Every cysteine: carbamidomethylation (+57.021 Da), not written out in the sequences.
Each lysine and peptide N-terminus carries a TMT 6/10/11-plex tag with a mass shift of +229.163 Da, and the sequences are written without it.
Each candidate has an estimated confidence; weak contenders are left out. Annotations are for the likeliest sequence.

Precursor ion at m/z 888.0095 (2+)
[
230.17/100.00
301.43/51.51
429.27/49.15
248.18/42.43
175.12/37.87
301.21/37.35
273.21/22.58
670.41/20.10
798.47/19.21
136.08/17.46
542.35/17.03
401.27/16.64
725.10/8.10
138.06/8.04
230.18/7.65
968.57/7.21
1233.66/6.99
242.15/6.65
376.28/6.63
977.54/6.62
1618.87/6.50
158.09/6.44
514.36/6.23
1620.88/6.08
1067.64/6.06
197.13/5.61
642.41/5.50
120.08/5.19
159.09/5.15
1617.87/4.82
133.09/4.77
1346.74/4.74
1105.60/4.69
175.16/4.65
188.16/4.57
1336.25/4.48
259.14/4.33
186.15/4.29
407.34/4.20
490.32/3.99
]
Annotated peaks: y1+ +R at 175.12, y9+ at 977.54, y10+ +Q at 1105.60, y11+ +Q at 1233.66, y12+ +L at 1346.74, b1+ +A at 301.21, b2+ +Q at 429.27, b3+ +L at 542.35, b4+ +Q at 670.41, b5+ +Q at 798.47, b7+ +LG at 968.57, b8+ +V at 1067.64, y1-NH3+ at 158.09, y2-NH3+ at 259.14, a1+ at 273.21, a2+ at 401.27, a3+ at 514.36, a4+ at 642.41, int QL at 242.15, intact tag at 230.17
Match: AQLQQLGVTLSMTR (almost certain)
Chemical formula: C73[13C]4H136N21[15N]O23S
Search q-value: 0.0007
Protein match: Nuclear pore complex protein Nup54 (Nup54, Q8BTS4)
Protein positions: 275-288
Taxon: Mus musculus
Stretches of unproven order: L6-G7, T9-T13

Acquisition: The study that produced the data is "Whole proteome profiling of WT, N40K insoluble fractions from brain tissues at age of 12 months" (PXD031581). The specimen is from Mus musculus. Proteins were subjected to digestion with trypsin. These are HCD spectra acquired on Q Exactive HF.